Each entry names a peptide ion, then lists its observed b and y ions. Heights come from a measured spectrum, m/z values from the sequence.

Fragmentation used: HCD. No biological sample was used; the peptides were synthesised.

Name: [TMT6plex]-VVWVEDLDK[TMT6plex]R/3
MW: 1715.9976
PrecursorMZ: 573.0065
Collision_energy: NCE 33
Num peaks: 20
175.119 8 y1
266.692 100 y2^2
324.206 1 y3^2
329.239 13 b1
380.748 52 y4^2
428.307 14 b2
438.261 15 y5^2
532.377 4 y2
552.317 1 y7^2
614.386 16 b3
645.356 7 y8^2
694.890 20 y9^2
713.455 9 b4
760.488 1 y4
771.950 8 b9^2
842.497 7 b5
957.524 22 b6
1004.557 1 y6
1185.635 18 b8
1289.705 1 y8

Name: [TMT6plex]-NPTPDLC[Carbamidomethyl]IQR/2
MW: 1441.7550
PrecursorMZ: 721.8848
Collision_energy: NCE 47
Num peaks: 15
175.119 61 y1
303.178 13 y2
344.213 100 b1
416.262 10 y3
441.266 13 b2
451.232 1 y7^2
542.314 27 b3
576.292 9 y4
689.376 40 y5
754.393 32 b5
804.403 3 y6
867.477 4 b6
901.456 7 y7
1002.504 1 y8
1099.556 2 y9

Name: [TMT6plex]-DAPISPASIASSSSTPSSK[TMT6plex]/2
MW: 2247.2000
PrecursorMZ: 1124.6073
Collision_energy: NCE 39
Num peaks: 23
345.197 68 b1
376.276 17 y1
416.234 64 b2
463.308 20 y2
513.287 28 b3
550.340 2 y3
626.371 40 b4
647.393 100 y4
713.403 46 b5
748.440 17 y5
835.472 9 y6
881.493 10 b7
922.504 13 y7
968.525 14 b8
1009.536 11 y8
1081.609 5 b9
1096.568 16 y9
1152.646 8 b10
1167.605 20 y10
1280.690 6 y11
1367.722 7 y12
1535.811 13 y14
1622.844 5 y15